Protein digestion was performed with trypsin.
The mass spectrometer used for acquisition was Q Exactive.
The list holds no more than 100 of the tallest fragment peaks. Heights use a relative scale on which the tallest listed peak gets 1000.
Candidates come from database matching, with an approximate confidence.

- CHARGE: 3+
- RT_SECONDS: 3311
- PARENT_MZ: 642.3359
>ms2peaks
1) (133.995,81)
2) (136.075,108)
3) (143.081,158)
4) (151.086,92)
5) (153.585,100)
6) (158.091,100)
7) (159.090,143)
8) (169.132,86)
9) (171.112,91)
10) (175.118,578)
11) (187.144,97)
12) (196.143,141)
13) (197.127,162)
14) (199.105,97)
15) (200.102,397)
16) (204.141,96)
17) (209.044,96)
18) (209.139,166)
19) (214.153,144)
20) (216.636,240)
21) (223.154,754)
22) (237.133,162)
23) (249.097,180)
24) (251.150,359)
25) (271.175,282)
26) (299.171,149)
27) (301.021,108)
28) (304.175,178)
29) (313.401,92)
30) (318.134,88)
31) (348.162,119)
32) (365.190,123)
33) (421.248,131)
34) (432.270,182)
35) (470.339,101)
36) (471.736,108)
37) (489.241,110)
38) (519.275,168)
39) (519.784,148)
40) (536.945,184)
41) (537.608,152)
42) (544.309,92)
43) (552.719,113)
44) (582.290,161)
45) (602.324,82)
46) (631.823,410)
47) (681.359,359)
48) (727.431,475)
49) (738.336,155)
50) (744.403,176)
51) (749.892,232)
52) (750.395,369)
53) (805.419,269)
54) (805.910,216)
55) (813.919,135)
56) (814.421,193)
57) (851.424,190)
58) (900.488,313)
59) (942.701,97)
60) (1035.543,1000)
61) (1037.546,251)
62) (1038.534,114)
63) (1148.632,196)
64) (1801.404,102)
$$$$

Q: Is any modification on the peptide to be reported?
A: No, none to report.

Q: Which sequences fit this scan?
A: AAGVQHVVWSTLEDTRR, probability 0.99

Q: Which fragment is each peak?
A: {"143.081": "b2+", "158.091": "y1-NH3+", "159.090": "Imm-W", "175.118": "y1+", "200.102": "b3+", "216.636": "y3++", "271.175": "a4+", "299.171": "b4+", "365.190": "internal-VQH", "432.270": "y3+", "582.290": "y9++", "631.823": "y10++", "681.359": "y11++", "744.403": "b8-H2O+", "749.892": "y12++", "750.395": "y12++ isotope", "813.919": "y13++", "814.421": "y13++ isotope", "1035.543": "b10+"}